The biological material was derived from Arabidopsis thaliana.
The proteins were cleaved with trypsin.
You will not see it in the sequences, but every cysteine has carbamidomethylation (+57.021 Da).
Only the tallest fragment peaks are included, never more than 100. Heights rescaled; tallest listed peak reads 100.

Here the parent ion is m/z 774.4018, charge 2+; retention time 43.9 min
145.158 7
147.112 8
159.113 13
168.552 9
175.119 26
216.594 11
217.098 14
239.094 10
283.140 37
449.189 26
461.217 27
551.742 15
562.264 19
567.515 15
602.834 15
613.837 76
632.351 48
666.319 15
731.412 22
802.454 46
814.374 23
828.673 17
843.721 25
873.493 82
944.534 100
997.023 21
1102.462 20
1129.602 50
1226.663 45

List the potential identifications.
FSSPGQAAAVSALWR
Confidence in the match: high
Runners-up: n/a

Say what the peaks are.
y1 = 175.12; y5 = 632.35; y6 = 731.41; y7 = 802.45; y8 = 873.49; y9 = 944.53; y11 = 1129.60; y12 = 1226.66; y12(2+) = 613.84; b2-H2O = 217.10; internal PGQ = 283.14

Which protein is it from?
Nuclear pore complex protein NUP35 (NUP35, O04326), residues 32 to 46 (shared; other genes: 1).